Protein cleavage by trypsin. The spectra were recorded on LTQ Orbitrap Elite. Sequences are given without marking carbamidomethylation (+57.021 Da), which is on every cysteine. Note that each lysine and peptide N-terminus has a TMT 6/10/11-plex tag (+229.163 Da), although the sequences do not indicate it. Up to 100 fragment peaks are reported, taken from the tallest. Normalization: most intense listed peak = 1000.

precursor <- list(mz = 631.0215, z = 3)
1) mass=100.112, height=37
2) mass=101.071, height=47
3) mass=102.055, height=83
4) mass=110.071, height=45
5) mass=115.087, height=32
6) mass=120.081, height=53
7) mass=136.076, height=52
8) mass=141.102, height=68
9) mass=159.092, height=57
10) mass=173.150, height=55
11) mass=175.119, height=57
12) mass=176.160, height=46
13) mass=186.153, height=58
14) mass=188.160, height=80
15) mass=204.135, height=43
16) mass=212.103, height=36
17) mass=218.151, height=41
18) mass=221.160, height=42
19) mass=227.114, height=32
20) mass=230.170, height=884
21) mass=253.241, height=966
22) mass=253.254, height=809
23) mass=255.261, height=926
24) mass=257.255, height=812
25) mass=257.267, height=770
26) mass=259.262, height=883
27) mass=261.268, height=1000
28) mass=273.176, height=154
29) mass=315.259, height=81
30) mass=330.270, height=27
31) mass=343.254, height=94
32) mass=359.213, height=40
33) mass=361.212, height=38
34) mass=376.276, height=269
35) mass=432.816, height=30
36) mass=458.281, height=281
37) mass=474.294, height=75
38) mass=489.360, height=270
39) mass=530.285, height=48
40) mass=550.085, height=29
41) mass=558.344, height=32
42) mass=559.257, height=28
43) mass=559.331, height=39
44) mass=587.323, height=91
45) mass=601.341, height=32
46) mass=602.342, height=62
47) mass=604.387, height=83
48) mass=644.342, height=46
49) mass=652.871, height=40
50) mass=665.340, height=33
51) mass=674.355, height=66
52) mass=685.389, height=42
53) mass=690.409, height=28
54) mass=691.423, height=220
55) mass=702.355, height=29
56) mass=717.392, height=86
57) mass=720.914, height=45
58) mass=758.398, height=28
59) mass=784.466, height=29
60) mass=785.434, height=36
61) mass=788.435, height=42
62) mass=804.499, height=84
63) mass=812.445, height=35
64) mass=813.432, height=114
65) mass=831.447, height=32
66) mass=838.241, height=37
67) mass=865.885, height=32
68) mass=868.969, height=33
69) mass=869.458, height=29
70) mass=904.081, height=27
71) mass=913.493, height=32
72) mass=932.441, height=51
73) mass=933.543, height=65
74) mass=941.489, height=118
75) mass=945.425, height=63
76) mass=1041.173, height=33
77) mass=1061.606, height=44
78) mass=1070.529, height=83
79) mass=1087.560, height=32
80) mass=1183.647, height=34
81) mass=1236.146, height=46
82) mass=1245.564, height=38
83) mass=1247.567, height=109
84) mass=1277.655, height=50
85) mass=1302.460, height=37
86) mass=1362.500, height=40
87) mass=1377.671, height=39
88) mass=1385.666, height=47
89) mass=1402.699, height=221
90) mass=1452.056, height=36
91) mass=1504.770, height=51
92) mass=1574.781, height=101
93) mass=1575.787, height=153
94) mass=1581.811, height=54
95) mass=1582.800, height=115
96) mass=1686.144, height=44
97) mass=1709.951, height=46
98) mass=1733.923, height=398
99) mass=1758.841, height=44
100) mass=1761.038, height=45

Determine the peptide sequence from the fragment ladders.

At charge 3+, a precursor m/z of 631.0215 gives a neutral mass of 1890.043 Da.

y series from the C-terminal end, starting value H2O + H+ (19.018):
y1 376.276: +357.258 = K(+229.16)
y2 489.360: +113.084 = L/I
y3 604.387: +115.027 = D
y4 691.423: +87.036 = S
y5 804.499: +113.076 = L/I
y6 933.543: +129.044 = E
y7 1061.606: +128.063 = Q
Delta mass, final y ion to intact peptide (MH+): 829.44 = unidentified residues

The b-ion series, read from the N-terminus, with a start of 1.007 (one proton):
b1 343.254: +342.247 = L/I with the terminal +229.16
b2 458.281: +115.027 = D
b3 587.323: +129.042 = perhaps E
b4 674.355: +87.032 = S
b 1087.560: +413.205 = unidentified residues
b 1402.699: +315.139 = perhaps E + W (order unknown)
Delta (MH+ - H2O - last b): 470.34 = perhaps K(+229.16) + L/I (order unknown)

Across the two ladders, b 674.355 to the complement of y 1061.606: 156.10 = R

Result: LD(129.042 Da)SRQELSDLK, incomplete where a mass is shown. L stands for leucine or isoleucine, which have the same mass.

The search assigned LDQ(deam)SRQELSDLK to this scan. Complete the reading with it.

The gap of 129.042 is Q(deam), calculated 129.043.
Whole peptide: calculated 1890.046 Da, measured 1890.043.

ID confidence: 99%
Marked peaks:
y1: 376.276
y2: 489.360
y3: 604.387
y4: 691.423
y5: 804.499
y6: 933.543
y7: 1061.606
y9^2+: 652.871
y10^2+: 717.392
b1: 343.254
b2: 458.281
b3: 587.323
b4: 674.355
b7: 1087.560
b9^2+: 644.342
b10: 1402.699
b11^2+: 758.398
b5-H2O: 812.445
b5-NH3: 813.432
b6-NH3: 941.489
b7-NH3: 1070.529
b10-NH3: 1385.666
a1: 315.259
a3: 559.331
immonium Q: 101.071
immonium E: 102.055
intact tag: 230.170